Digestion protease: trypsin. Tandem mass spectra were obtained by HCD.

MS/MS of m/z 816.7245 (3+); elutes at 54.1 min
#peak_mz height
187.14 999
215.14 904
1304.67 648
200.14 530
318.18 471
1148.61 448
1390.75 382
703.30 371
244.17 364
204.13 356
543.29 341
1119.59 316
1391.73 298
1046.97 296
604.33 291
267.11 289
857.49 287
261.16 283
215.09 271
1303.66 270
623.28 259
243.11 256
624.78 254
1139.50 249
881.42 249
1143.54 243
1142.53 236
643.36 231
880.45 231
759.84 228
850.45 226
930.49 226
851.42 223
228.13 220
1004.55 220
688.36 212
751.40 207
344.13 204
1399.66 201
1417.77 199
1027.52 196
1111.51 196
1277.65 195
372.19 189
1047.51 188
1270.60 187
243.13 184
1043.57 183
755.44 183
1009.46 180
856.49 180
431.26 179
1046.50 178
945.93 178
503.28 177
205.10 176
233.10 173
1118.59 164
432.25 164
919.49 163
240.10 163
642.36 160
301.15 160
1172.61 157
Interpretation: NLEHELDQC[Carbamidomethyl]HELLEEQINGK (high)
Molecular formula: C102H162N30O38S
Monoisotopic mass: 2447.1387 Da
Precursor error: +5.3 ppm
Matched intensity: 25%
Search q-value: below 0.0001
Fragment annotation: y2 at 204.13 | y3 at 318.18 | y4 at 431.26 | y6 at 688.36 | y8 at 930.49 | y9 at 1043.57 | y10 at 1172.61 | y17^2+ at 1046.50 | b2 at 228.13 | b5 at 623.28 | b9 at 1139.50 | b11^2+ at 703.30 | b12^2+ at 759.84 | b16^2+ at 1009.46 | y3-17 at 301.15 | b19-18^2+ at 1142.53 | a2 at 200.14
Apparently also in the isolation window: TLIGQDFTLVNGGAPK, charge 2, m/z 815.95; its peaks: b2 at 215.14 | y2 at 244.17 | y6 at 543.29 | y7 at 642.36 | y8 at 755.44 | y9 at 856.49 | y11 at 1118.59 | y13 at 1303.66